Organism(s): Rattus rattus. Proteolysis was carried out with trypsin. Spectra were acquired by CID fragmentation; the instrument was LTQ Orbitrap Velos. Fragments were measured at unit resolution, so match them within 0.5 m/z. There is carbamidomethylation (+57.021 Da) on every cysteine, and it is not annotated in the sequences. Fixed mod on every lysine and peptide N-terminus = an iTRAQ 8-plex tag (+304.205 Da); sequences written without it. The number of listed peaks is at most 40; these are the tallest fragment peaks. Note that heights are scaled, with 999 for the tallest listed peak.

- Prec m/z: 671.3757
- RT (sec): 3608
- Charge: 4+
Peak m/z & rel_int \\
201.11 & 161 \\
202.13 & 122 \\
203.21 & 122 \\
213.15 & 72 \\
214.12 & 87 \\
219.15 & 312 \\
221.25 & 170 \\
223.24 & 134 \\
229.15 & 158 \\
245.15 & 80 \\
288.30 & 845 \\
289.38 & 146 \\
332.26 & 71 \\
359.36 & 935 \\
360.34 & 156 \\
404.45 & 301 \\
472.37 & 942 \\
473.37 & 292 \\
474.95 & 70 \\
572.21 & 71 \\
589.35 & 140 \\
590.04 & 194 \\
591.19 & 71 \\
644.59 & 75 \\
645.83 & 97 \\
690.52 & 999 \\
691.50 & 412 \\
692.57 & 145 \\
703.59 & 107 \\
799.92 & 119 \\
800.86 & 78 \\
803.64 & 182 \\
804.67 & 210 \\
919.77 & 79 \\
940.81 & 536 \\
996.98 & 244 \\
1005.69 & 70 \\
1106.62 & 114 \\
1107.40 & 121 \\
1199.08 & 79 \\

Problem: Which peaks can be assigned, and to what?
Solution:
y(2) 288.30
y(3) 359.36
y(3) isotope 360.34
b(1) 404.45
y(4) 472.37
y(4) isotope 473.37
y(5) 690.52
y(5) isotope 691.50
b(7)^2 703.59
y(6) 803.64
b(11)^2 940.81
b(12)^2 996.98

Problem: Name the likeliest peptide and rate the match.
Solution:
* VKEVLLDEDDDLW[+31.9898]IALR | 0.90

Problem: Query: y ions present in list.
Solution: y2, y3, y4, y5 and y6.

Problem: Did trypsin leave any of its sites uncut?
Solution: 1, C-terminal to K2.